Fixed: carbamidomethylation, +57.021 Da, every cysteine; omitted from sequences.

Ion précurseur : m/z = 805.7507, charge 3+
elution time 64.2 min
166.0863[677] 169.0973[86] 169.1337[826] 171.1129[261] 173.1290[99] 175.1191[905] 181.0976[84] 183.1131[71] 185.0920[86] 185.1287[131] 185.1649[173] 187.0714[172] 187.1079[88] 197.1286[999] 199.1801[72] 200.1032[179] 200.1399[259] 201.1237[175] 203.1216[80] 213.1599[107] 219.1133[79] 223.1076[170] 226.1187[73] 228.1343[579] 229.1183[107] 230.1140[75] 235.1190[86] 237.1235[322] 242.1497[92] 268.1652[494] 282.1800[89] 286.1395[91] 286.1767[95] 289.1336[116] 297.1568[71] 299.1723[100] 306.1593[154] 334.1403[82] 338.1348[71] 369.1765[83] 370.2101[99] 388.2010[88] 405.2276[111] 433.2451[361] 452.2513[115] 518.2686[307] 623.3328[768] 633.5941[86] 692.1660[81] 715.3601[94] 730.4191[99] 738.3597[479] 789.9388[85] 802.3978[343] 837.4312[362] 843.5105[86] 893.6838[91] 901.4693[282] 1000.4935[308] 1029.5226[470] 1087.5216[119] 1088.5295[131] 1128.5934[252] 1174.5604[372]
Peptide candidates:
- KGETLADSVQVISSYVDAFVMR, 0.99
Mass error: +6.3 ppm | Bonds covered: 14 of 21 | Source protein: Aspartate carbamoyltransferase (pyrB, A0ABD4QU23) | Protein positions: 85-106 | Protein's organism: Vibrio anguillarum | Order not shown by the fragments: K1-D7, A18-F19
Interpreted peaks:
169.0973,b2-NH3
175.1191,y1
268.1652,int TLA-H2O
286.1395,int VDA
286.1767,int TLA
289.1336,y2-NH3
297.1568,b3-H2O
306.1593,y2
334.1403,int DAF
338.1348,int SSY
388.2010,y3-NH3
405.2276,y3
623.3328,y5
715.3601,b7
738.3597,y6
802.3978,b8
837.4312,y7
901.4693,b9
1000.4935,y8
1029.5226,b10
1087.5216,y9
1088.5295,y9 13C
1128.5934,b11
1174.5604,y10

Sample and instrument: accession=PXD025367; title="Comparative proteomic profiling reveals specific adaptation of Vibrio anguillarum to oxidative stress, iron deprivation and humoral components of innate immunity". Organism(s): Vibrio anguillarum. Digestion: trypsin. Spectra from Q Exactive, fragmentation method HCD.